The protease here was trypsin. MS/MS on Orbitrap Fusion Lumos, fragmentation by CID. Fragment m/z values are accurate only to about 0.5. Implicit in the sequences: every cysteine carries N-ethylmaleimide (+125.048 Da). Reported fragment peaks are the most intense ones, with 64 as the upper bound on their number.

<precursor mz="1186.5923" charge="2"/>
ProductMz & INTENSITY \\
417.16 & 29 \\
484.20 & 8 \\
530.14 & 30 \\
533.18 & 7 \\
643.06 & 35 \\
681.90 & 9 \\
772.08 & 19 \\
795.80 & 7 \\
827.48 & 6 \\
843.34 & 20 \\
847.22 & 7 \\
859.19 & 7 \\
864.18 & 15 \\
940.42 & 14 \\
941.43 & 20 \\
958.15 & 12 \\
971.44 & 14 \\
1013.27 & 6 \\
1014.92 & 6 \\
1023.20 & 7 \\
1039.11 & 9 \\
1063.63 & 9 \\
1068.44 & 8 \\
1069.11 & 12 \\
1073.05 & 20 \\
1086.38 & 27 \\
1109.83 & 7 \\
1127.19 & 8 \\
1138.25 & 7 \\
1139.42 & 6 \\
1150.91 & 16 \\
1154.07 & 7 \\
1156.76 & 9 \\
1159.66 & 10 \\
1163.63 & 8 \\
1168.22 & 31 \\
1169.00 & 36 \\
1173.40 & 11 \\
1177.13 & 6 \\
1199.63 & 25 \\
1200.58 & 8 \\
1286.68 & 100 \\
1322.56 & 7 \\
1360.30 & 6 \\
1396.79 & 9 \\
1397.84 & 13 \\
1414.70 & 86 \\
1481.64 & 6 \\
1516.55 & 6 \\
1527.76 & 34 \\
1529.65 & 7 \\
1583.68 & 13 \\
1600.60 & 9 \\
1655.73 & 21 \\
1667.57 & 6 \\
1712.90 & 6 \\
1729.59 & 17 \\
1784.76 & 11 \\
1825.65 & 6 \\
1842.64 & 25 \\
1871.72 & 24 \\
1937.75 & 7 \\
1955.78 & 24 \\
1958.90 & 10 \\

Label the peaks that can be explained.
417.16 is y3 | 484.20 is b5-NH3 | 530.14 is y4 | 643.06 is y5 | 772.08 is y6 | 827.48 is b8-H2O | 843.34 is y7 | 940.42 is b9-H2O | 941.43 is b9-NH3 | 958.15 is b9 | 971.44 is y8 | 1023.20 is y17^2 | 1068.44 is b10-H2O | 1073.05 is y18^2 | 1086.38 is b10 | 1173.40 is b11 | 1199.63 is y9 | 1200.58 is y9 isotope | 1286.68 is y10 | 1414.70 is y11 | 1527.76 is y12 | 1529.65 is b13 | 1583.68 is b14-NH3 | 1600.60 is b14 | 1655.73 is y13 | 1729.59 is b15 | 1784.76 is y14 | 1825.65 is b16-NH3 | 1842.64 is b16 | 1871.72 is y15 | 1937.75 is b17-H2O | 1955.78 is b17 | 1958.90 is y16

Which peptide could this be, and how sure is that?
{"QVVSSSEQLQSCQAEIIELR": 0.99}

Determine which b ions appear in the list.
b9, b10, b11, b13, b14, b15, b16 and b17.

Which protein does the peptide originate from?
Keratin, type I cuticular Ha1 (Krt31, Q61765), residues 257 to 276; number of other genes with the same peptide: 3.